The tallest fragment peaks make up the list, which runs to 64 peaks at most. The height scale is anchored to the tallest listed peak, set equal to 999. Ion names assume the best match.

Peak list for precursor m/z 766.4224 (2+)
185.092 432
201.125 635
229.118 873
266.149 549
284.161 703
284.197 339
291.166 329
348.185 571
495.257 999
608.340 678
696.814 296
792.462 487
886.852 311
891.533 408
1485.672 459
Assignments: 495.257 y5; 229.118 b2; 284.161 int(PSV); 608.340 y6; 201.125 a2; 348.185 y4; 266.149 int(PSV-H2O); 792.462 y8; 185.092 int(PS); 891.533 y9; 284.197 int(VAL); 291.166 y3
Plausible peptides:
* LDEPSVVALLFGSGK, 99%
Chemical formula: C70H114N16O22; Error: +0.6 ppm; Backbone bonds with an ion: 7 of 14; Protein's organism: Haloferax volcanii; Measured neutral mass: 1530.830 Da; Order not shown by the fragments: L1-D2, E3-V6, A8-L9, S13-K15

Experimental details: Source species: Haloferax volcanii. The study maps the protein-protein interaction network of archaeal translation initiation factors and RNA polymerase subunits in Haloferax volcanii. N-terminally His6-tagged baits were overproduced in deletion or wild-type strains, affinity isolated under high salt, and co-isolated proteins identified by LC-MS/MS, with DHFR-overproducing and empty-vector strains as negative controls, in three biological replicates. Conditions of this sample: material: cytoplasmic extract, nickel affinity eluate; extract: His6-tag co-affinity isolation, tryptic digest. The sample was digested using trypsin. Acquisition: HCD on LTQ Orbitrap Velos.